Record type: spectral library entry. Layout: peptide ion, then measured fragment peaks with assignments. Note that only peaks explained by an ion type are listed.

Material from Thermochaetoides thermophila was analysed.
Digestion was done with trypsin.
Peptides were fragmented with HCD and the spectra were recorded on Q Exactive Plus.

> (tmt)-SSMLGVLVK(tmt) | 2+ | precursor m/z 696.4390
230.170 999 whole tag
317.201 138 b1
376.275 884 y1
404.233 155 b2
475.343 277 y2
507.276 116 a3
535.273 244 b3
588.427 378 y3
620.362 192 a4
648.358 292 b4
687.433 254 parent-H2O^2
705.378 280 b5
744.518 339 y5
776.455 139 a6
804.448 479 b6
857.600 198 y6
917.534 367 b7
1016.599 271 b8
1075.675 166 y8
Chance of being right: 99%

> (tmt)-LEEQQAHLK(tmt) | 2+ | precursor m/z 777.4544
110.071 128 imm. H
230.170 962 whole tag
315.258 136 a1
343.253 410 b1
376.275 882 y1
472.296 401 b2
489.359 749 y2
533.279 121 b7^2
601.339 477 b3
626.418 745 y3
697.455 484 y4
729.397 389 b4
768.450 374 parent-H2O^2
768.946 598 parent-NH3^2
825.510 248 y5
829.464 148 a5
857.455 650 b5
928.492 999 b6
936.554 111 y6-NH3
953.572 258 y6
1037.555 264 a7
1065.550 802 b7
1082.612 344 y7
1178.635 398 b8
1211.658 425 y8
Chance of being right: 99%

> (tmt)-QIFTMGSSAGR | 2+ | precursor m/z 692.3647
120.080 139 imm. F
175.119 401 y1
230.170 999 whole tag
330.233 184 a1
358.228 522 b1
471.311 310 b2
618.382 213 b3
683.358 226 parent-H2O^2
683.858 254 parent-NH3^2
719.428 208 b4
766.351 187 y8
907.491 213 b6
913.416 586 y9
1026.501 526 y10
Chance of being right: 99%

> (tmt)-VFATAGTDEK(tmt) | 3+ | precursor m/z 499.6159
120.081 150 imm. F
217.082 94 int(TD)
230.170 504 whole tag
329.238 216 b1
376.275 999 y1
380.705 248 y5-H2O^2
476.307 361 b2
487.307 175 y2-H2O
505.318 659 y2
547.344 644 b3
602.336 78 y3-H2O
620.345 525 y3
620.397 255 a4
630.381 464 b4-H2O
648.391 685 b4
691.432 80 a5
701.422 93 b5-H2O
719.428 278 b5
721.392 118 y4
760.403 275 y5-H2O
776.451 283 b6
778.413 164 y5
831.441 84 y6-H2O
Chance of being right: 99%

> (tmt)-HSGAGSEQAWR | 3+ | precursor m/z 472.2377
110.071 999 imm. H
175.119 660 y1
218.629 182 b2-H2O^2
227.634 189 b2^2
230.170 916 whole tag
247.139 539 b3-H2O^2
256.144 566 b3^2
291.662 376 b4^2
320.174 323 b5^2
354.685 232 b6-H2O^2
361.196 186 y2
367.228 468 b1
432.234 565 y3
511.281 416 b3
543.266 296 y4-NH3
554.326 180 a4
560.293 587 y4
582.318 211 b4
639.339 317 b5
671.323 167 y5-H2O
689.336 360 y5
776.367 263 y6
833.390 542 y7
Chance of being right: 99%

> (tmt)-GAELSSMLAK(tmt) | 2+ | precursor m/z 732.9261
230.170 999 whole tag
287.190 119 b1
358.228 101 b2
376.275 711 y1
447.312 253 y2
487.270 339 b3
560.396 171 y3
572.359 131 a4
600.354 187 b4
687.392 261 b5
691.439 118 y4
723.925 248 parent-H2O^2
774.422 284 b6
778.470 158 y5
865.501 318 y6
905.460 275 b7
978.583 203 y7
1018.544 324 b8
1089.580 228 b9
1107.616 131 y8
Chance of being right: 99%